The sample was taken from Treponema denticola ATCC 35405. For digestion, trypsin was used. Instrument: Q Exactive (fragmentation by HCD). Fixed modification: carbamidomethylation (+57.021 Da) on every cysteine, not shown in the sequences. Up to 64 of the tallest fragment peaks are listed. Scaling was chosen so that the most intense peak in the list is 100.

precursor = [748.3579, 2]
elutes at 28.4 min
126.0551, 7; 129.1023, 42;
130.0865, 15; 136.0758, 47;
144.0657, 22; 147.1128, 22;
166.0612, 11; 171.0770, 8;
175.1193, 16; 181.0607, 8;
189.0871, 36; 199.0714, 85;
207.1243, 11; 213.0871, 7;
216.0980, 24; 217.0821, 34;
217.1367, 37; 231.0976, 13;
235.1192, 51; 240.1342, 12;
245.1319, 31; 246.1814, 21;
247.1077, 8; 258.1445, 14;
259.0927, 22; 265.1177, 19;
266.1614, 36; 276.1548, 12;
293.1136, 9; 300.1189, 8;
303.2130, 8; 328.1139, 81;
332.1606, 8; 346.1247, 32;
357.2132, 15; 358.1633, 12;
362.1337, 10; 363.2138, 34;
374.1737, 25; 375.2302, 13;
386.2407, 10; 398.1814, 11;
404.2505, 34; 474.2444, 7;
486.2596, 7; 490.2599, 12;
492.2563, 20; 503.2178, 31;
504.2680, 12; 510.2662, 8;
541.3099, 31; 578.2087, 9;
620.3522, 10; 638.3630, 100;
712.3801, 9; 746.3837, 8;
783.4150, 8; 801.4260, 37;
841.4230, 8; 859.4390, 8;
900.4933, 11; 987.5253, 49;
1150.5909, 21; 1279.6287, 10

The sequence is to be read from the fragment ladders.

The precursor appears at m/z 748.3579 with charge 2+; its neutral mass is 1494.701 Da.

y ladder (C-terminus first), start = water + proton (19.018):
y1 147.1128: +128.0950 = K
y2 276.1548: +129.0420 = E
y3 404.2505: +128.0957 = K
y4 541.3099: +137.0594 = H
y5 638.3630: +97.0531 = P
y6 801.4260: +163.0630 = Y
y7 900.4933: +99.0673 = V
y8 987.5253: +87.0320 = S
y9 1150.5909: +163.0656 = Y
y10 1279.6287: +129.0378 = E
How far from the last y ion to MH+? 216.08 = perhaps D + T, or E + S (order unknown)

b-ion series, N-terminus onward, starting at 1.007 (a proton):
b2 217.0821: +216.0748 = perhaps D + T, or E + S (order unknown)
b3 346.1247: +129.0426 = E

Result: [gap 216.0748]EYSVYPHKEK, incomplete where a mass is shown.

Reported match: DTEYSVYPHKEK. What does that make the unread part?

The gap of 216.0748 is DT, calculated 216.075.
Calculated mass 1494.699 Da; observed 1494.701 Da.

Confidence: high, 99%
Fragment annotation: y1 at 147.1128, y2 at 276.1548, y3 at 404.2505, y4 at 541.3099, y5 at 638.3630, y6 at 801.4260, y7 at 900.4933, y8 at 987.5253, y9 at 1150.5909, y10 at 1279.6287, b2 at 217.0821, b3 at 346.1247, y1-H2O at 129.1023, y1-NH3 at 130.0865, y2-H2O at 258.1445, y3-H2O at 386.2407, y5-H2O at 620.3522, y6-H2O at 783.4150, b2-H2O at 199.0714, b3-H2O at 328.1139, b5-H2O at 578.2087, a2 at 189.0871, int(PH-CO) at 207.1243, int(TE-H2O) at 213.0871, int(TE) at 231.0976, int(PH) at 235.1192, int(EY-CO) at 265.1177, int(HK) at 266.1614, int(EY) at 293.1136, int(PHK) at 363.2138, int(YPH) at 398.1814, int(PHKE) at 492.2563, imm. Y at 136.0758